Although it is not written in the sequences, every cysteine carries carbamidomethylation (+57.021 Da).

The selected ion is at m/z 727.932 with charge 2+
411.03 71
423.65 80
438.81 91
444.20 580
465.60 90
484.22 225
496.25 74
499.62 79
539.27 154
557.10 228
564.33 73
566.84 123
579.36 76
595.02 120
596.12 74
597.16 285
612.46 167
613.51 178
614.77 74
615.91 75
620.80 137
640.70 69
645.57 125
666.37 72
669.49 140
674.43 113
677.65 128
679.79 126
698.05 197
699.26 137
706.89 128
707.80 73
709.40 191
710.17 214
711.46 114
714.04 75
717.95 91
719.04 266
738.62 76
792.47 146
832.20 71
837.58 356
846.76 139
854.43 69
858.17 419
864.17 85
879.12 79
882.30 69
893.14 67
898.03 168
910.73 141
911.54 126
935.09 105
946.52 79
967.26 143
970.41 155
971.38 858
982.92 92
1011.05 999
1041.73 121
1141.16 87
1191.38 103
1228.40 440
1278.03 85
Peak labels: 444.20 y4, 557.10 y5 +L, 858.17 y8 +EGD, 971.38 y9 +L, 1228.40 y12 +SGI, 614.77 y12++, 484.22 b5, 597.16 b6 +L, 579.36 b6-H2O, 719.04 p-H2O++
Assignment: LISGILEGDLPSLK
Confidence in the match: strong, 90%
Calculated mass: 1453.8392 Da | Cleavages seen: 5 of 13 | From protein: 1,2-diacylglycerol-3-alpha-glucose alpha-1,2-glucosyltransferase (C8U37_101111, A0A2T5IR41) | Neutral mass: 1453.849 Da | Order taken from the database: S3-I5, E7-D9, P11-K14

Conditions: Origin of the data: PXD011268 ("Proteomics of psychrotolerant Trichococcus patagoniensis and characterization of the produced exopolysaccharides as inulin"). The biological source of the sample is Trichococcus patagoniensis. Recorded for this sample: strain: DSM 18806T; material: cells; treatment: growth at 0 °C; extract: French press lysate, in-gel tryptic digest; fraction: gel slice c. Proteolysis: trypsin. Measured on LTQ Orbitrap (CID). Fragment masses are of low resolution, good to about 0.5 m/z.